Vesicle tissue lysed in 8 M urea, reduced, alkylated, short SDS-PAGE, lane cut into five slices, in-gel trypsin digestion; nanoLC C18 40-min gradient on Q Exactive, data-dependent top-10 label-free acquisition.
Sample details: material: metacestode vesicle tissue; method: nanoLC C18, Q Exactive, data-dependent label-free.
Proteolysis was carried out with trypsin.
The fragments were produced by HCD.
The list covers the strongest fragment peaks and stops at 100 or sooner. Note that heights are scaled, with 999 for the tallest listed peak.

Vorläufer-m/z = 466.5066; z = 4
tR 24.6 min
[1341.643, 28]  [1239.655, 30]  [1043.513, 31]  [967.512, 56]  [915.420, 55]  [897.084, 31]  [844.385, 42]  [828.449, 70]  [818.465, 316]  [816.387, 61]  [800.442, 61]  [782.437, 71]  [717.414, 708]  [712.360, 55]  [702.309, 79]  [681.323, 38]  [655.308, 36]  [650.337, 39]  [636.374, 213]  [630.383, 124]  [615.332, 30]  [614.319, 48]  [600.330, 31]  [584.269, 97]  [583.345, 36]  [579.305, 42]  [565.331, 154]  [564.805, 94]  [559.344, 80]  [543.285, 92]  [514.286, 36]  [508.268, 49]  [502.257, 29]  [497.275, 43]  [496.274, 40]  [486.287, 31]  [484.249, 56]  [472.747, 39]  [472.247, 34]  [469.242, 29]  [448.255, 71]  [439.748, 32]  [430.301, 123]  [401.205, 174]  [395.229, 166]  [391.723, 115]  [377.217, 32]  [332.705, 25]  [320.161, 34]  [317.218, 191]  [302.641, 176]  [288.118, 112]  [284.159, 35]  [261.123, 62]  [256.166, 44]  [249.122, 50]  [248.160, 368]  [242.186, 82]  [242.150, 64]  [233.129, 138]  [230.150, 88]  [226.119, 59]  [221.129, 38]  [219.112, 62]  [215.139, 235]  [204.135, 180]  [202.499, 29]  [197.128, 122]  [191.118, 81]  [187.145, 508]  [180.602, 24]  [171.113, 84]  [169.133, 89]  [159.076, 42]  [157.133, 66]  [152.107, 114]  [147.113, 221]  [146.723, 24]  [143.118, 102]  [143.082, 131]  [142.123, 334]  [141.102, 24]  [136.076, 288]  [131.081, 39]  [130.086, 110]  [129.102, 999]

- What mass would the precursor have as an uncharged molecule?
  1861.997 Da, obtained as 4 × (m/z − 1.00728).

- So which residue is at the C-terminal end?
  Lysine, K.

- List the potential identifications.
  AAIKPQKDDPYAVAFTK
Certainty: firm

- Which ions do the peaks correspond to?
  y1-H2O at 129.102, y1-NH3 at 130.086, imm(Y) at 136.076, b2 at 143.082, y1 at 147.113, y2-H2O at 230.150, internal AVA at 242.150, y2 at 248.160, b3 at 256.166, internal AFT at 320.161, y3-H2O at 377.217, y3 at 395.229, y8-H2O++ at 439.748, y4-H2O at 448.255, internal PQKD at 469.242, y5 at 565.331, internal PQKDD at 584.269, b11++ at 614.319, y6 at 636.374, internal PQKDDP at 681.323, b9 at 967.512
Probable second peptide in the scan: LTSAELLGK [z=2] - y2 at 204.135, b2 at 215.139, y3 at 317.218, y4 at 430.301, y5 at 559.344, b6 at 615.332, y6 at 630.383, y7 at 717.414, y8 at 818.465